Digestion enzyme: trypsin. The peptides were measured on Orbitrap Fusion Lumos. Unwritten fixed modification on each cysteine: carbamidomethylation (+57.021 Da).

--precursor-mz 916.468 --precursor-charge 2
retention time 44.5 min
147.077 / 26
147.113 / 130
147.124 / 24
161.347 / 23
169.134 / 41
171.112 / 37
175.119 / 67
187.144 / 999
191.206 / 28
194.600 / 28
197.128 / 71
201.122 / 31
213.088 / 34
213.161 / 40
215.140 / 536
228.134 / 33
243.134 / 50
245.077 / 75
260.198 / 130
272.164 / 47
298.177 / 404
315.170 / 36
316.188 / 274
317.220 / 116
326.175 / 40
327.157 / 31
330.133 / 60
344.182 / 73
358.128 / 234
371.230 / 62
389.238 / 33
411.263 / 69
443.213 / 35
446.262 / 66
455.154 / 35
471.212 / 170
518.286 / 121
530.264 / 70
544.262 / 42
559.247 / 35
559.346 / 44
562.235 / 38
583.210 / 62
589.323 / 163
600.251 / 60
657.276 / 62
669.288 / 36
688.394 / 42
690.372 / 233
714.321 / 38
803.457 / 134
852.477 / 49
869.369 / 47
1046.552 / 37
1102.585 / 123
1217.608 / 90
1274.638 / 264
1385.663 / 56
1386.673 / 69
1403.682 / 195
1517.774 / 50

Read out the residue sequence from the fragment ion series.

From precursor m/z 916.468 and charge 2+, the neutral mass comes to 1830.921 Da.

From a start of water plus a proton (19.018), the y ions read from the C-terminal end:
y1 147.113: +128.095 = K
y2 260.198: +113.085 = L/I
y3 389.238: +129.040 = E
y4 518.286: +129.048 = E
y5 589.323: +71.037 = A
y6 690.372: +101.049 = T
y7 803.457: +113.085 = L/I
y(n) 1102.585: +299.128 = a gap, not read here
y(n) 1217.608: +115.023 = D
y(n) 1274.638: +57.030 = G
y(n) 1403.682: +129.044 = E
From the end of the y ladder to the whole peptide (MH+): 428.25 = a gap, not read here

The b-ion series, read from the N-terminus, with a start of 1.007 (one proton):
b2 215.140: +214.133 = a gap, perhaps L/I + T
b3 316.188: +101.048 = T

From b 316.188, y 1403.682 and the neutral mass: 113.07 = L/I

Combined: (214.133 Da)TLEGD(299.128 Da)LTAEELK. These steps give only the mass of each gap. I and L are not distinguished.

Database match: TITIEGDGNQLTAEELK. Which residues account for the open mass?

Gap 214.133 -> TI (214.132)
Gap 299.128 -> GNQ (299.123)
Whole peptide: calculated 1830.921 Da, measured 1830.921.

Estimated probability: 0.99
Identified fragments: a2+ (187.144) | b2+ (215.140) | b3-H2O+ (298.177) | b3+ (316.188) | y12+ (1274.638) | y6+ (690.372) | y13+ (1403.682) | y5+ (589.323) | y7+ (803.457) | y1+ (147.113) | y2+ (260.198) | y10+ (1102.585) | y4+ (518.286) | y11+ (1217.608) | int TIE (344.182) | b2-H2O+ (197.128) | y13-NH3+ (1386.673) | b4-H2O+ (411.263) | y3-H2O+ (371.230) | int AEE (330.133) | y13-H2O+ (1385.663) | int IE (243.134) | int TIE-H2O (326.175) | int AEEL (443.213) | y3+ (389.238)